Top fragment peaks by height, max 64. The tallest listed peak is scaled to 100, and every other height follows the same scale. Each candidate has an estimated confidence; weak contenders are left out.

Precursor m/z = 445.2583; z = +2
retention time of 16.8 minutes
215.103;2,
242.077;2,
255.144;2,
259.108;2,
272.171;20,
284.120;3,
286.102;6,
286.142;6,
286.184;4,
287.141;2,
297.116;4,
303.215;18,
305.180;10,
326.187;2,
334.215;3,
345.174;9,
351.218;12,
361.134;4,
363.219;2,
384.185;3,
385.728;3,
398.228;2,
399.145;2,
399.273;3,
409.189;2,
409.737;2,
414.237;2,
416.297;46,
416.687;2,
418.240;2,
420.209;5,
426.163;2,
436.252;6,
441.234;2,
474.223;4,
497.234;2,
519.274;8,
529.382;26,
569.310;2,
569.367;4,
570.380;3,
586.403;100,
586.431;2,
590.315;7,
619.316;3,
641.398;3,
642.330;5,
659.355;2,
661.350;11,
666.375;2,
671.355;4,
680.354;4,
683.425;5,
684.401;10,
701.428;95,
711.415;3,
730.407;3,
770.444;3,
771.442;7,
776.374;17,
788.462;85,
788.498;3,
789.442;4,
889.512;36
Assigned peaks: 586.403 is y5; 701.428 is y6; 788.462 is y7; 416.297 is y3; 889.512 is precursor; 529.382 is y4; 303.215 is y2; 351.218 is y6^2; 684.401 is y6-NH3; 771.442 is y7-NH3; 436.252 is precursor-H2O^2; 286.102 is b3-H2O; 286.142 is int DGL; 683.425 is y6-H2O; 286.184 is y2-NH3; 361.134 is b4; 474.223 is b5; 385.728 is y7-H2O^2; 399.273 is y3-NH3; 770.444 is y7-H2O
Likeliest peptide: TSDGLLKR 99%
Mods: none
Chemical formula: C37H68N12O13
Theoretical neutral mass: 888.5029 Da
Precursor error: -0.9 ppm
Matched intensity: 72%
Cleavages seen: 6 of 7
Precursor neutral mass: 888.502 Da

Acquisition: Sample species: Caulobacter vibrioides NA1000. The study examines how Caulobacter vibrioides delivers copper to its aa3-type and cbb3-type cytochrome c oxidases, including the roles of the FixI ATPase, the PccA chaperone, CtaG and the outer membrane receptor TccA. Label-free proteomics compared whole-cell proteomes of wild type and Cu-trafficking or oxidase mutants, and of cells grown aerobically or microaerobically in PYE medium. Sample conditions: strain: NA1000; material: whole cells. Proteolytic enzyme: trypsin. MS used: timsTOF Pro.